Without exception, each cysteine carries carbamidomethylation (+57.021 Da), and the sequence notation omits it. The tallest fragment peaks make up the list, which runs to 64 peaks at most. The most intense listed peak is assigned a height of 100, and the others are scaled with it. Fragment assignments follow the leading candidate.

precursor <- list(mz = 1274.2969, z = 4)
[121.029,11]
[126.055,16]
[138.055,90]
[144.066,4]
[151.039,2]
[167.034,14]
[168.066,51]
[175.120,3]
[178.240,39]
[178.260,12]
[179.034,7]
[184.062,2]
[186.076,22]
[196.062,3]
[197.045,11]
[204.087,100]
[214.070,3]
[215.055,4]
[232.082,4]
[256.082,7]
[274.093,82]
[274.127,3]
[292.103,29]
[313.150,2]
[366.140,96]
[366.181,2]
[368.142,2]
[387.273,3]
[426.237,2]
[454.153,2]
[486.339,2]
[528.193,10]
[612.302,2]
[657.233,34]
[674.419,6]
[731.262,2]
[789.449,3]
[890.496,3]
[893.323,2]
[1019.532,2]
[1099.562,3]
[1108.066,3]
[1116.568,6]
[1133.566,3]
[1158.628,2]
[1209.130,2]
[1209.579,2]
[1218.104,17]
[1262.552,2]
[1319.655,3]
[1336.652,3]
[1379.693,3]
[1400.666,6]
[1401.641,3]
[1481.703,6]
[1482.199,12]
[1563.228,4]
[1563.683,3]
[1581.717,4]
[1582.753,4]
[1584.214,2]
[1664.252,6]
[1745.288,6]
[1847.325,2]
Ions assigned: 175.120: y1 +R | 387.273: y3 +LV | 486.339: y4 +V | 674.419: y6 +ST | 789.449: y7 +D | 890.496: y8 +T | 1019.532: y9 +E | 1133.566: y10 +N | 1379.693: y12 +FV | 612.302: b6 | 1099.562: b10 | 1116.568: y10-NH3 | 138.055: ox HexNAc fragment | 144.066: ox HexNAc fragment | 168.066: ox HexNAc-2H2O | 186.076: ox HexNAc-H2O | 204.087: ox HexNAc | 274.093: ox NeuAc-H2O | 292.103: ox NeuAc | 366.140: ox HexHexNAc | 528.193: ox Hex2HexNAc | 657.233: ox HexHexNAcNeuAc | 1218.104: Y1 2+ | 1319.655: Y2 2+ | 1400.666: Y3 2+ | 1481.703: Y4 2+ | 313.150: int(PTN) | 426.237: int(PTNL) | 1482.199: Y4 2+ isotope
Putative peptide: LDAPTNLQFVN(+2861.00)ETDSTVLVR with an M+1 precursor (confidence 90%)
Formula: C206H334N34O113 | Theoretical neutral mass: 5092.1434 Da | Bonds covered: 10 of 19 | Organism: Homo sapiens | Measured neutral mass: 5093.158 Da (M+1 peak) | Order not shown by the fragments: L1-N6, L7-Q8, F9-V10, S15-T16, L18-V19

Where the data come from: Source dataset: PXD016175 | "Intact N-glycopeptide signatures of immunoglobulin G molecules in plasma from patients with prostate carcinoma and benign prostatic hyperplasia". Origin (species): Homo sapiens. Sample details: material: blood plasma, purified IgG; clinical group: benign prostatic hyperplasia; extract: HILIC N-glycopeptide enrichment. Digestion enzyme: trypsin. Acquisition details: instrument Orbitrap Fusion Lumos, fragmentation HCD.